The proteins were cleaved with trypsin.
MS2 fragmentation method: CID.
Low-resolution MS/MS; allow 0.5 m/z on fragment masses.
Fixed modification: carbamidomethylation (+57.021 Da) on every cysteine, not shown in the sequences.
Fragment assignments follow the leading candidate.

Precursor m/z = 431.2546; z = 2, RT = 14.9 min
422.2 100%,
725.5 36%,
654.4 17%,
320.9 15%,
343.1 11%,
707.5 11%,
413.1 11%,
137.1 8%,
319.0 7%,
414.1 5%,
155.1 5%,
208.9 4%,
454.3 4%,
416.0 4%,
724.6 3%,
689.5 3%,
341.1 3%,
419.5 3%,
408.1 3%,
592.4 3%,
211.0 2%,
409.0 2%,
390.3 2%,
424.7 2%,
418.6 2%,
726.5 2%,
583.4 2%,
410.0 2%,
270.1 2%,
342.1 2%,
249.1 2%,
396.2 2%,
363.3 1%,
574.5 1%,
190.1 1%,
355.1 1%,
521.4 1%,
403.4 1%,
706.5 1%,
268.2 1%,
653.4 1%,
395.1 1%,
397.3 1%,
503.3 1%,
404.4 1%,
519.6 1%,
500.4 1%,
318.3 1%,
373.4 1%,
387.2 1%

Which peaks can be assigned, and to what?
155.1 [y1 +K(+8)], 341.1 [y3 +AD], 454.3 [y4 +L], 654.4 [y6 +AE], 725.5 [y7 +A], 592.4 [b6], 707.5 [b7 +D], 137.1 [y1-H2O], 390.3 [b4-H2O], 689.5 [b7-H2O], 422.2 [precursor-H2O++], 726.5 [y7 isotope]

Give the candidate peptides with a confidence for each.
  K(+8)AAELADK(+8) (0.99)

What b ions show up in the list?
b6 and b7.